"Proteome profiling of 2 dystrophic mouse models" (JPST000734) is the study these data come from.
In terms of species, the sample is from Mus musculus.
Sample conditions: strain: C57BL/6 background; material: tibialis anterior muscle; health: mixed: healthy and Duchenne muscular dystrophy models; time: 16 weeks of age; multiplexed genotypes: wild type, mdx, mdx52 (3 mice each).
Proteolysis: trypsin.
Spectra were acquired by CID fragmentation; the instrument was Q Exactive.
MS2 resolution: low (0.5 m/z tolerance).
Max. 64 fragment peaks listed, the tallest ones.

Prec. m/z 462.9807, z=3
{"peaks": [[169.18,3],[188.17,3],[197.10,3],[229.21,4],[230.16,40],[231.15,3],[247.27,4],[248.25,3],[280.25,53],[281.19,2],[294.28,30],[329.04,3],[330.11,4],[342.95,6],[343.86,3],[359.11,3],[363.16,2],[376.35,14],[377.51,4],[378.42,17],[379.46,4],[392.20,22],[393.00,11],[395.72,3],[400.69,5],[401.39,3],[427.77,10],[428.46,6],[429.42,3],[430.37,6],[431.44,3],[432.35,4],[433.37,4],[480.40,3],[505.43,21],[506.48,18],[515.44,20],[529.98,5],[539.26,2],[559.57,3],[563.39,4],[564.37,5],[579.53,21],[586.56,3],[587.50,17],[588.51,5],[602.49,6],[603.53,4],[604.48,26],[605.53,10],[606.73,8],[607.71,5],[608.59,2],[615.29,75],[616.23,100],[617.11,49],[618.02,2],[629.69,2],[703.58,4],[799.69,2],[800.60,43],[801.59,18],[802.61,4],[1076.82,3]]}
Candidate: [TMT6plex]-K[TMT6plex]GRGPGK[TMT6plex] [80%] / none of these [20%]
Observed mass: 1385.920 Da
Matched peaks: {"y4++ or b1++": 294.28, "y1": 376.35, "y1 13C": 377.51, "a1": 559.57, "b1 or y4": 587.50, "y6 or b3": 800.60}